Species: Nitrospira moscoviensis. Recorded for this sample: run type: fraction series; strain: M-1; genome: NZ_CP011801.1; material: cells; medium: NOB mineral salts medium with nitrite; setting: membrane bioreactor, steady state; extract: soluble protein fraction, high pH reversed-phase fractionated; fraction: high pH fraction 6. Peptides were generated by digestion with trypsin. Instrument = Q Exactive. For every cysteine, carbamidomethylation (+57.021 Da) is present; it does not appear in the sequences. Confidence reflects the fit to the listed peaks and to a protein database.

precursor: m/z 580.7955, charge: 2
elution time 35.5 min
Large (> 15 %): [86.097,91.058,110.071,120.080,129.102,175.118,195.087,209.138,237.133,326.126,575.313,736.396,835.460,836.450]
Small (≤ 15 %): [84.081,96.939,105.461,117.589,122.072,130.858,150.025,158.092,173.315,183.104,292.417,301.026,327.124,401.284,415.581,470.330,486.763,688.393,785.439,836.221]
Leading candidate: MGHVTFLAER (fairly confident)
Precursor error: -3.8 ppm
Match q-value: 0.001
Protein: N5-carboxyaminoimidazole ribonucleotide synthase (purK, A0A0K2GJ53)
Location: 349-358
Residues whose order the peaks leave open: M1-G2, T5-E9
Peak labels: {"y1+ +R": 175.118, "y6+": 736.396, "y7+ +V": 835.460, "y8++ +H": 486.763, "b3+ +MGH": 326.126, "y1-NH3+": 158.092, "int(GH)": 195.087, "int(HV-CO)": 209.138, "int(HV)": 237.133, "immonium L/I": 86.097, "immonium H": 110.071, "immonium F": 120.080}